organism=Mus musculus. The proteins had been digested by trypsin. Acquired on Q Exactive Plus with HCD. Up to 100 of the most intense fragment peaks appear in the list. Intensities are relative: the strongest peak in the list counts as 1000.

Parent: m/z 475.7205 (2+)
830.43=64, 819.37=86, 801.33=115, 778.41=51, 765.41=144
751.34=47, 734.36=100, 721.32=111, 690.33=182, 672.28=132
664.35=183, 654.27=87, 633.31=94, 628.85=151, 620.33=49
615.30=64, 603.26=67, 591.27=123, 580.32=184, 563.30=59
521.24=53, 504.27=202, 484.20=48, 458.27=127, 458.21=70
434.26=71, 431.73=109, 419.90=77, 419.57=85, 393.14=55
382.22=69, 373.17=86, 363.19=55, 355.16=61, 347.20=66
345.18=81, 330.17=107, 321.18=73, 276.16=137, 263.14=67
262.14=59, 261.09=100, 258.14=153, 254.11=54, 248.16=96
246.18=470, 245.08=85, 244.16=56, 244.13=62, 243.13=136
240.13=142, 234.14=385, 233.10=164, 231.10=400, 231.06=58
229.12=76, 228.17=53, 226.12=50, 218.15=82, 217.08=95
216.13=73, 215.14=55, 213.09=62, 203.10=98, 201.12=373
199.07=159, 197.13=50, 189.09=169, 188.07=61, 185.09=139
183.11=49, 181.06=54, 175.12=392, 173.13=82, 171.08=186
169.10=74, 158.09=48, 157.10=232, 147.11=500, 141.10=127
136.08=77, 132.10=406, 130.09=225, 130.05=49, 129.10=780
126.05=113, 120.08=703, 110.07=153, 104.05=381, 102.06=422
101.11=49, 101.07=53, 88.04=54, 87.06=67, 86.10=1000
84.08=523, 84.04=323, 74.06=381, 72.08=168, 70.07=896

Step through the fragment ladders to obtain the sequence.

Precursor m/z = 475.7205, charge = 2+, neutral mass = 949.426 Da.

Series: y; read from: C-terminus; start: water plus a proton (19.018):
y1 147.11: +128.09 = K
y2 246.18: +99.07 = V
y4 504.27: +258.09 = tentatively E + E
y5 633.31: +129.04 = E
y6 734.36: +101.05 = T
MH+ exceeds the last y ion by 216.07, corresponding to perhaps D + T, or E + S (order unknown)

What the steps support is <gap 216.07>TE<gap 258.09>VK; they leave the rest open.

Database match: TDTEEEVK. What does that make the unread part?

TD accounts for the 216.07 gap (calc. 216.075).
EE accounts for the 258.09 gap (calc. 258.085).
The whole peptide comes to 949.424 Da, against 949.426 measured.

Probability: 98%
Identified fragments: 72.08 (imm. V), 74.06 (a1), 84.04 (imm. E-H2O), 84.08 (imm. K-NH3), 88.04 (imm. D), 101.11 (imm. K), 102.06 (imm. E), 129.10 (y1-H2O), 130.09 (y1-NH3), 147.11 (y1), 189.09 (a2), 199.07 (b2-H2O), 217.08 (b2), 228.17 (y2-H2O), 246.18 (y2), 504.27 (y4), 615.30 (y5-H2O), 633.31 (y5), 734.36 (y6)